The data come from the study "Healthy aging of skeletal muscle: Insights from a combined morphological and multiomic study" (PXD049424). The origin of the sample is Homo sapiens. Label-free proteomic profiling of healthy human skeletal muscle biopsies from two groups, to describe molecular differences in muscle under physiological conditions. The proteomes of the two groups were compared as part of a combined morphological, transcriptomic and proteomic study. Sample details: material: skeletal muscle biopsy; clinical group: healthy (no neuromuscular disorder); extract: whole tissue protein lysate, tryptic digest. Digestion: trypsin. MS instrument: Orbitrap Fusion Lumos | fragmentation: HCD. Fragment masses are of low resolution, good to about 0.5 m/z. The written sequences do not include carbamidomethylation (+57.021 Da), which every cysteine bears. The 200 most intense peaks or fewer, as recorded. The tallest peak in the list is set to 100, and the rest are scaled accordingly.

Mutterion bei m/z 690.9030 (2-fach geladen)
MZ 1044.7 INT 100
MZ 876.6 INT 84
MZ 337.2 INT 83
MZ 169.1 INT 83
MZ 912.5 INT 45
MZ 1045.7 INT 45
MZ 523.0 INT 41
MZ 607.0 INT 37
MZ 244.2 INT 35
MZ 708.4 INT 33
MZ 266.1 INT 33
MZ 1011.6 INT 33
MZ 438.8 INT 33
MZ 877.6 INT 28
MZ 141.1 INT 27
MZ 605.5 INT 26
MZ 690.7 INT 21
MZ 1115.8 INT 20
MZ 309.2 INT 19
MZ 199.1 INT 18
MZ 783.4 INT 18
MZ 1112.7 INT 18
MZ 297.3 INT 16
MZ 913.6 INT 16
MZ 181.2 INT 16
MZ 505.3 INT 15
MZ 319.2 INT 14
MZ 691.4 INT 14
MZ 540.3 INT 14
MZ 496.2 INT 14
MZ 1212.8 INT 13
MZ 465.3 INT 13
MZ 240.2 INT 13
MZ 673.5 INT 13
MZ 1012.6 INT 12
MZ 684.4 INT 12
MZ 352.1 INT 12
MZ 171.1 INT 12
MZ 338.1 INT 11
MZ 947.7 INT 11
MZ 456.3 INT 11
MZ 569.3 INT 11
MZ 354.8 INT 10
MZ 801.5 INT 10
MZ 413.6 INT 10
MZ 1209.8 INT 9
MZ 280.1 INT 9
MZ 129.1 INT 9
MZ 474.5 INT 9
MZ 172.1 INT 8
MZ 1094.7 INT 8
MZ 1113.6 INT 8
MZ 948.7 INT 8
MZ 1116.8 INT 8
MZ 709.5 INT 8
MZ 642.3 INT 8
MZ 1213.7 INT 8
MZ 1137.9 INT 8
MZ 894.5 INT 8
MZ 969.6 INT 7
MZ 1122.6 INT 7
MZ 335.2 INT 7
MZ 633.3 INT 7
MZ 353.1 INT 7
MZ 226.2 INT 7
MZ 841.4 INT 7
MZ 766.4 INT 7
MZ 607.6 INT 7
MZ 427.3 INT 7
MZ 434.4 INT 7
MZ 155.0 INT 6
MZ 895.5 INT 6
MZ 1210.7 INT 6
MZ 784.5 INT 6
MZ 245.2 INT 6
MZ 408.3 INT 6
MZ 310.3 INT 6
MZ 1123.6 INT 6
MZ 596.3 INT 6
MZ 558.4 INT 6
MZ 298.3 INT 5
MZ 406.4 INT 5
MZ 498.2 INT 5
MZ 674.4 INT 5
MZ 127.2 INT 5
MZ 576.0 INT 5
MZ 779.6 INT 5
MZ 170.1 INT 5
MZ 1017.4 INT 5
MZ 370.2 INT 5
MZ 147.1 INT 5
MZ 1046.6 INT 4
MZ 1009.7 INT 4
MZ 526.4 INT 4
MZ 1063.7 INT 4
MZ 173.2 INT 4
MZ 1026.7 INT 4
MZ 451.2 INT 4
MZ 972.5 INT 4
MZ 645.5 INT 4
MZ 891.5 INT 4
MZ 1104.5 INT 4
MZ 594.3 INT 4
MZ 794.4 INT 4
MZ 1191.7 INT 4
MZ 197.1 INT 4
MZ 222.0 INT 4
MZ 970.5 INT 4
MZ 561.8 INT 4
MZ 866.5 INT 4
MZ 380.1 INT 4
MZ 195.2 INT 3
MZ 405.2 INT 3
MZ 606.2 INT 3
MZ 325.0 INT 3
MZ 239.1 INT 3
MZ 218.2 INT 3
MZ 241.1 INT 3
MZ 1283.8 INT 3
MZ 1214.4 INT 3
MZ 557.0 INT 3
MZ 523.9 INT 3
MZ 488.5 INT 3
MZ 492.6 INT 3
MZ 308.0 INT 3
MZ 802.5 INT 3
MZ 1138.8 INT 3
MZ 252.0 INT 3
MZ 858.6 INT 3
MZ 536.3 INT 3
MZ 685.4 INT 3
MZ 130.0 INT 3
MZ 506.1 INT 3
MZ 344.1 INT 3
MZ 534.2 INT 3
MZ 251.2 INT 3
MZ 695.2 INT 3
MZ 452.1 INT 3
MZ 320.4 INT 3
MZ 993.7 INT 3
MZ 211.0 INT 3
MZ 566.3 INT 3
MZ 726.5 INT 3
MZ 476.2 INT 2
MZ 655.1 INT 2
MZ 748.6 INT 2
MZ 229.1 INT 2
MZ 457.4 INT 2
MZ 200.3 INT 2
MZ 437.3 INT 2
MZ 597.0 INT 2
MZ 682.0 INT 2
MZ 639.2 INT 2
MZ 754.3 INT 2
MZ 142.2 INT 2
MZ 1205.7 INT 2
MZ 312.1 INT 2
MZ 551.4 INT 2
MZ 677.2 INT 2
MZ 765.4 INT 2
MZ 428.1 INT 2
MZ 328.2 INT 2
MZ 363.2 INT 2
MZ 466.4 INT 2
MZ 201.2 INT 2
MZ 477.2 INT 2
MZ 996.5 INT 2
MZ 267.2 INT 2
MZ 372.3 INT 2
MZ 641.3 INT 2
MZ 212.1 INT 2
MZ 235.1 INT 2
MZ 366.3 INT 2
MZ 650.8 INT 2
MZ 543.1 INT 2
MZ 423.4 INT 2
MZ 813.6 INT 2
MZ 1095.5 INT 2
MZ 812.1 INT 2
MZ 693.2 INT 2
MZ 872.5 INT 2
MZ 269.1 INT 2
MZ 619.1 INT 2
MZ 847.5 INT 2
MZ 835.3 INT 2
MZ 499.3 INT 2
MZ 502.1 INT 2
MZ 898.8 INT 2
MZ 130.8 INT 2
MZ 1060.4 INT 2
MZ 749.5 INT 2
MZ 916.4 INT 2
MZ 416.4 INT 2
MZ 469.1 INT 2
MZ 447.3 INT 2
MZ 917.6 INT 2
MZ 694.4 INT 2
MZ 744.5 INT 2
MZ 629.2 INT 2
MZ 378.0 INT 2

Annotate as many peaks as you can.
y1-H2O: 129.1
a2: 141.1
y1: 147.1
b2: 169.1
y2-H2O: 226.2
y2: 244.2
b3: 266.1
a4: 309.2
b4-H2O: 319.2
b4: 337.2
y7++: 354.8
y9++: 438.8
y10++: 474.5
b6: 505.3
b6 M+1: 506.1
y11++: 523.0
y5: 540.3
b13++: 569.3
y13++: 607.0
b8: 673.5
b8 M+1: 674.4
y7: 708.4
y7 M+1: 709.5
b10: 841.4
y9: 876.6
y9 M+1: 877.6
y10: 947.7
y10 M+1: 948.7
y11: 1044.7
y11 M+1: 1045.7
y12: 1115.8
y12 M+1: 1116.8
y13: 1212.8
y13 M+1: 1213.7
y14: 1283.8

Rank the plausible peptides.
PAPAPAPAPAPAKPK
Reliability: high, 98%